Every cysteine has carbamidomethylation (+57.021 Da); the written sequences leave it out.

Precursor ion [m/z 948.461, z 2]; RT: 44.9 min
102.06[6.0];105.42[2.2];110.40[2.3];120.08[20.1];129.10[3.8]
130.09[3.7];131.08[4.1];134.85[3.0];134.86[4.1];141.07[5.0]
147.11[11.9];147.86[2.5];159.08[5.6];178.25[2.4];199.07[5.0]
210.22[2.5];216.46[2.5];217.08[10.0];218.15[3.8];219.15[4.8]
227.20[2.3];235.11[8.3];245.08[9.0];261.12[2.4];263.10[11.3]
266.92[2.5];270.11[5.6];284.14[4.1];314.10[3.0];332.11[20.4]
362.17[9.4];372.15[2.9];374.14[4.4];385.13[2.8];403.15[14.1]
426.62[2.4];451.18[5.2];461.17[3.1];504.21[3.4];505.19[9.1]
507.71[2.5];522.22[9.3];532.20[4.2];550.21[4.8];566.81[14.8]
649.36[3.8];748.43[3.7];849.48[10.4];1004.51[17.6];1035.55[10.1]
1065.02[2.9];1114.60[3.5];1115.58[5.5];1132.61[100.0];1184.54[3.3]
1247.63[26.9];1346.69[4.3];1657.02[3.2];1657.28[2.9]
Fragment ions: 147.11 -> y1 +K, 218.15 -> y2 +A, 649.36 -> y6, 748.43 -> y7 +V, 849.48 -> y8 +T, 1035.55 -> y9 +W, 1132.61 -> y10 +P, 566.81 -> y10^2+, 1247.63 -> y11 +D, 1346.69 -> y12 +V, 159.08 -> b2 +AS, 403.15 -> b4 +ED, 550.21 -> b5 +F, 129.10 -> y1-H2O, 130.09 -> y1-NH3, 1114.60 -> y10-H2O, 1115.58 -> y10-NH3, 141.07 -> b2-H2O, 270.11 -> b3-H2O, 385.13 -> b4-H2O, 532.20 -> b5-H2O, 131.08 -> a2, 522.22 -> a5, 199.07 -> internal-SE-H2O, 217.08 -> internal-SE, 235.11 -> internal-DF-CO, 245.08 -> internal-ED, 263.10 -> internal-DF, 284.14 -> internal-PW, 314.10 -> internal-SED-H2O, 332.11 -> internal-SED, 362.17 -> internal-DFV, 102.06 -> immonium E, 120.08 -> immonium F
Assignment: ASEDFVDPWTVRTSSAK
Conf.: 99%
PTMs: none
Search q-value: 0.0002
Species: Mus musculus
Precursor neutral mass: 1894.907 Da
Residues the ladder does not order: A1-S2, E3-D4, R12-S15

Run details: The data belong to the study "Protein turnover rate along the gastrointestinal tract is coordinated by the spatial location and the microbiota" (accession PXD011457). This sample is of Mus musculus origin. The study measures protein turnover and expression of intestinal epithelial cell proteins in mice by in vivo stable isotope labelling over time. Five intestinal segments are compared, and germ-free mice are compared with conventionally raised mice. Sample conditions: treatment: germ-free. The proteins were cleaved with trypsin. For these spectra the fragmentation method was HCD.